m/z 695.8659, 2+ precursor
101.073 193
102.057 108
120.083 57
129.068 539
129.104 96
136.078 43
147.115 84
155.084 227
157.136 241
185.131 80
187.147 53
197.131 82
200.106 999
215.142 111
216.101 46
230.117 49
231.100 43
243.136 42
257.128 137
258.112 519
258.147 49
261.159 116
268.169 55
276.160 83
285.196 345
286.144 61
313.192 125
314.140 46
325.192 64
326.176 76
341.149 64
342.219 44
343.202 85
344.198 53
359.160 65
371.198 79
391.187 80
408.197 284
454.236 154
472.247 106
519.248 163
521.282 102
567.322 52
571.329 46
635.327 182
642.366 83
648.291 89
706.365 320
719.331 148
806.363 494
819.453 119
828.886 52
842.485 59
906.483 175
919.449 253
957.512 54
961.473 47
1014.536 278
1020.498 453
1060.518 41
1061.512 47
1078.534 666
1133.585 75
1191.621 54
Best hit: GAAIGDSLANIM(ox)NK [99%]
Modified residues: oxidation on M12 | Bond coverage: 11 of 13 | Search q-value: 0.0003 | Organism: Brochothrix thermosphacta
Assigned peaks:
- 101.073: a2
- 129.068: b2
- 129.104: y1-18
- 147.115: y1
- 157.136: int(AI-28)
- 185.131: int(AI)
- 200.106: b3
- 261.159: y2
- 285.196: a4
- 286.144: int(IGD)
- 313.192: b4
- 344.198: y3-64
- 408.197: y3
- 521.282: y4
- 571.329: y5-64
- 635.327: y5
- 642.366: y6-64
- 706.365: y6
- 819.453: y7
- 842.485: y8-64
- 906.483: y8
- 957.512: y9-64
- 1014.536: y10-64
- 1060.518: y10-18
- 1061.512: y10-17
- 1078.534: y10
- 1191.621: y11
Looks chimeric with: GAEITISAEGADEK (2+), giving b3 258.112, y2 276.160, b4 371.198, y3 391.187, b5 472.247, y5 519.248, y6 648.291, y7 719.331, y8 806.363, y9 919.449, y10 1020.498, y11 1133.585

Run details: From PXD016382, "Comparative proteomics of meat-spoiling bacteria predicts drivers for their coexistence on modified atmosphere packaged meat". Sample conditions: material: bacterial cells; medium: meat simulation medium; time: exponential growth phase. The proteins underwent trypsin digestion. Note that the data were acquired on Q Exactive HF-X with HCD fragmentation.